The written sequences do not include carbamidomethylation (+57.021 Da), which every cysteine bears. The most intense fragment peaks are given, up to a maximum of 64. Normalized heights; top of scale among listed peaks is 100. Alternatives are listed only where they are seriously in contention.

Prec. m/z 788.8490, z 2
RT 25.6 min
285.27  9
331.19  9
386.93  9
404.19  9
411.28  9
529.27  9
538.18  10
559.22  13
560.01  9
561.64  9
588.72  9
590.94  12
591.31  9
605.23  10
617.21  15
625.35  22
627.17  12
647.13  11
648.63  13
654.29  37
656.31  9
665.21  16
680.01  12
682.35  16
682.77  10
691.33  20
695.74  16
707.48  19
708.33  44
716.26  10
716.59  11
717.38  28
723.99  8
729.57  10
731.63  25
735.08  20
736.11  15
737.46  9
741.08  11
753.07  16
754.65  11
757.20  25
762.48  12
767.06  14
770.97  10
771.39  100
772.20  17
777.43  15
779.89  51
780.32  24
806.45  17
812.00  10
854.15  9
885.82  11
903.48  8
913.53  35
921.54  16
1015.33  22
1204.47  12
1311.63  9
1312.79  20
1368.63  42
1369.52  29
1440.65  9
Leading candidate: HAGSSSEDAAGYAPTR [probable, 90%]
PTMs: none
Chemical formula: C64H97N21O26
Monoisotopic mass: 1575.6914 Da
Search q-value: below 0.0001
Taxon: Prymnesium parvum
Measured neutral mass: 1575.683 Da
Peaks accounted for: [(771.39, "b8"), (779.89, "p-H2O 2+"), (1368.63, "y14"), (913.53, "b10"), (1369.52, "y14 13C"), (717.38, "y7-H2O"), (806.45, "y8"), (772.20, "b8 13C"), (921.54, "y9"), (1204.47, "b13"), (656.31, "b7"), (1311.63, "y13"), (903.48, "y9-H2O")]

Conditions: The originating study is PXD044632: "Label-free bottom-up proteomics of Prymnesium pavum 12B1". Origin (species): Prymnesium parvum. The sample: strain: 12B1; material: lyophilized cell pellet; extract: tryptic peptides (urea/SDS lysate). Digest: trypsin. Precursors were fragmented using CID; instrument: Orbitrap Fusion. The fragment scans are low resolution (about ±0.5 m/z).